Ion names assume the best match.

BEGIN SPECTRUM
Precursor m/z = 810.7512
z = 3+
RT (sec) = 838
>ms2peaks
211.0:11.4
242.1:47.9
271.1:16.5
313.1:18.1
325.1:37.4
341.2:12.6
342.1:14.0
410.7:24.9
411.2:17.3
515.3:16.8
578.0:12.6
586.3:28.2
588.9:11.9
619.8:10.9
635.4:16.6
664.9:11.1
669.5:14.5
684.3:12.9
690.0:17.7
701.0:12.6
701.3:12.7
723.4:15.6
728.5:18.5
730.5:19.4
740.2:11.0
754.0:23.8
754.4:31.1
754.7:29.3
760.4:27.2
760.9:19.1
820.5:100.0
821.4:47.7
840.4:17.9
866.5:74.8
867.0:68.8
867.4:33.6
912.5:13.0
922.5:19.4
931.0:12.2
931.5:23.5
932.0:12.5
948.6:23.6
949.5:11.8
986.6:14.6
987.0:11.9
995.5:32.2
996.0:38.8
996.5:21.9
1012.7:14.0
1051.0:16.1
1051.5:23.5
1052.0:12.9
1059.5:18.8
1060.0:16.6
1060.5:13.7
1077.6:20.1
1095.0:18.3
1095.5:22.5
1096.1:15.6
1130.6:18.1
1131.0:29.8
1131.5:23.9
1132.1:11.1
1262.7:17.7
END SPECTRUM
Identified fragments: 242.1 is b3, 313.1 is b4, 341.2 is y3-H2O, 342.1 is y3-NH3, 410.7 is y8(2+), 515.3 is y5, 586.3 is y6, 723.4 is y7, 754.4 is y21(3+), 760.4 is y14(2+), 820.5 is y8, 821.4 is y8 iso1, 866.5 is y16(2+), 931.0 is y17(2+), 948.6 is y9, 949.5 is y9 iso1, 996.0 is y18(2+), 1060.0 is y19(2+), 1077.6 is y10, 1095.5 is y20(2+), 1130.6 is y21(2+), 1262.7 is y12
Plausible peptides:
- AVAAQEEPDKEGKEKPHAGVSPR (confidence 99%)
Mods: none | Formula: C103H168N32O36 | Share of listed intensity explained: 44% | Backbone bonds with an ion: 14 of 22 | From protein: Lysine-specific demethylase 9 (RSBN1, Q5VWQ0) | Residues: 61-83 | Organism: Homo sapiens | Residues the ladder does not order: A1-V2, P8-D9, K10-E11, G12-K13, G19-R23

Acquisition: Organism of origin: Homo sapiens. Sample conditions: strain: HEK293A; material: cells; genotype: co-transfected NTD-RRP1B and CTD-PP1g split TurboID; treatment: biotin labeling; time: 4 h biotin labeling; extract: streptavidin affinity purification, on-bead digestion. Peptides were generated by digestion with trypsin. How were the spectra acquired? On LTQ Orbitrap, using HCD. Fragment tolerance: 0.5 m/z.